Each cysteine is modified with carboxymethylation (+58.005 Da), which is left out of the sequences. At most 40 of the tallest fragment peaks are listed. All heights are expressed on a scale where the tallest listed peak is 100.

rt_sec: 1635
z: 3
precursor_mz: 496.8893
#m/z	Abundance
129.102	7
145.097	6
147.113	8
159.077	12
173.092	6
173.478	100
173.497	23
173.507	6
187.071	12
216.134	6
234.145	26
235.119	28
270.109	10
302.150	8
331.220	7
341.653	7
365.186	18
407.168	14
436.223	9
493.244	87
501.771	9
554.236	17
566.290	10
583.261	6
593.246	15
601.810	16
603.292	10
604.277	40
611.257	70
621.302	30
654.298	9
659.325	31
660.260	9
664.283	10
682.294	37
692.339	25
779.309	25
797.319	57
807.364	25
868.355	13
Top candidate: HPGDFGADAQGAMSK (0.99)
Backbone bonds with an ion: 12 of 14; Neutral mass: 1487.646 Da; Order not fixed by the main ion series: H1-P2, G3-D4
Peaks accounted for: {"129.102": "y1-H2O", "147.113": "y1", "159.077": "int. AD-CO", "187.071": "int. AD", "216.134": "y2-H2O", "234.145": "y2", "235.119": "b2", "270.109": "int. PGD", "302.150": "y6-H2O^2", "341.653": "b7^2", "365.186": "y3", "407.168": "b4", "436.223": "y4", "493.244": "y5", "554.236": "b5", "583.261": "a6", "593.246": "b6-H2O", "603.292": "y6-H2O", "604.277": "y6-NH3", "611.257": "b6", "621.302": "y6", "654.298": "a7", "664.283": "b7-H2O", "682.294": "b7", "692.339": "y7", "779.309": "b8-H2O", "797.319": "b8", "807.364": "y8", "868.355": "b9"}

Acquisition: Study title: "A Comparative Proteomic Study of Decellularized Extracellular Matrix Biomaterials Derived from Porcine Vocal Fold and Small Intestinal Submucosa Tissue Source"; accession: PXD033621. The biological source of the sample is Sus scrofa. Sample conditions: material: vocal fold; treatment: native (not decellularized). Peptides were generated by digestion with trypsin. Acquired on Orbitrap Fusion.